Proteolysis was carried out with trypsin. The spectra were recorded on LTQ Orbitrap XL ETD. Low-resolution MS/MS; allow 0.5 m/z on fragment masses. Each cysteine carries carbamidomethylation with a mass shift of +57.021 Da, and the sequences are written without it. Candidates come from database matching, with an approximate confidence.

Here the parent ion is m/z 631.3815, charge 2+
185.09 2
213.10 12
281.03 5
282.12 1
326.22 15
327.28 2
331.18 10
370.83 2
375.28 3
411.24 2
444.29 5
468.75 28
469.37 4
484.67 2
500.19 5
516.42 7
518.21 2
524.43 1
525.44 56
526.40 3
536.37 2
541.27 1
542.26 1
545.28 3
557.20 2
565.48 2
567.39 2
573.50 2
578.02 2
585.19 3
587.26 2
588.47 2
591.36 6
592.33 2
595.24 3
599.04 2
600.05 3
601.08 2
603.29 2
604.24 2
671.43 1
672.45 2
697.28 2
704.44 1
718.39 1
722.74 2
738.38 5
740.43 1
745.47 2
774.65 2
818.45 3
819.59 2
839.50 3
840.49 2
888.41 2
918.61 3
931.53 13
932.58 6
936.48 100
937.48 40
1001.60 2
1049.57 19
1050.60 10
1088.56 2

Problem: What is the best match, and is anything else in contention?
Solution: VLLPTFFIPSK, high, 99%

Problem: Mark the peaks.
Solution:
331.18 → y3+
444.29 → y4+
591.36 → y5+
738.38 → y6+
839.50 → y7+
936.48 → y8+
468.75 → y8++
1049.57 → y9+
525.44 → y9++
213.10 → b2+
326.22 → b3+
671.43 → b6+
818.45 → b7+
931.53 → b8+
918.61 → y8-H2O+
185.09 → a2+
592.33 → y5+ 13C
819.59 → b7+ 13C
840.49 → y7+ 13C
932.58 → b8+ 13C
937.48 → y8+ 13C
1050.60 → y9+ 13C

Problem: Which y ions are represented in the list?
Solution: y3, y4, y5, y6, y7, y8 and y9.

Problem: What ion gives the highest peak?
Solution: The identity of the m/z 936.48 peak is y8+: the last 8 residues (PTFFIPSK), charge 1+.

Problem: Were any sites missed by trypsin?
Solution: Count: 0.